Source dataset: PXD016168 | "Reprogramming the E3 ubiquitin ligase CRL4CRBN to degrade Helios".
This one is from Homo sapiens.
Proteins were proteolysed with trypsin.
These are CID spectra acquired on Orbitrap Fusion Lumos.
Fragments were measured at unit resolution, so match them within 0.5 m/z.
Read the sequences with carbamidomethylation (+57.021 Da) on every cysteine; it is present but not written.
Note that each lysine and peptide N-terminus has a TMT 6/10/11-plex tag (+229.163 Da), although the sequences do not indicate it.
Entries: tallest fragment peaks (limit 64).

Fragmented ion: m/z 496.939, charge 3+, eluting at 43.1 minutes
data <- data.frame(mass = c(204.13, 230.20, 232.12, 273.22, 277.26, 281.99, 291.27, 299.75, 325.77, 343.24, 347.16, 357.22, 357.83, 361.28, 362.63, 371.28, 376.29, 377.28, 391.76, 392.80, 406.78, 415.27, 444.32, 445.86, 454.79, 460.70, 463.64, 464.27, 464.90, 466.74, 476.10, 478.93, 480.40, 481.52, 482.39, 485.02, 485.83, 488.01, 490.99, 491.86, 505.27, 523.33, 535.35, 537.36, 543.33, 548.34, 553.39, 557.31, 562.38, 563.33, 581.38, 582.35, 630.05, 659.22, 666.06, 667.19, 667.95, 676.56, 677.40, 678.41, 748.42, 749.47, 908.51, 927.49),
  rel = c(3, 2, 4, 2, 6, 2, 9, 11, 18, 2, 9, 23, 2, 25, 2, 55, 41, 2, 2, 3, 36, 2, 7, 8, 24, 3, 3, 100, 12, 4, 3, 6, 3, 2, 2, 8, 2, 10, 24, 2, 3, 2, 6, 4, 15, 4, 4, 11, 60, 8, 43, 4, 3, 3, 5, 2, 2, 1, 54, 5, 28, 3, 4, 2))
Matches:
  LTHCADWK, very strong
Modifications: only the fixed ones | Molecular formula: C61[13C]8H107N15[15N]2O17S | Calculated mass: 1487.7961 Da | Share of listed intensity explained: 69% | Backbone bonds with an ion: 7 of 7 | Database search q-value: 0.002 | Precursor neutral mass: 1487.795 Da
Matched peaks:
- 291.27: b3 2+
- 343.24: b1
- 371.28: b4 2+
- 376.29: y1
- 377.28: y1 isotope
- 406.78: b5 2+
- 444.32: b2
- 454.79: y5 2+
- 464.27: b6 2+
- 490.99: precursor-H2O 3+
- 523.33: y6 2+
- 553.39: a3
- 557.31: b7 2+
- 562.38: y2
- 581.38: b3
- 582.35: b3 isotope
- 677.40: y3
- 678.41: y3 isotope
- 748.42: y4
- 749.47: y4 isotope
- 908.51: y5
- 927.49: b6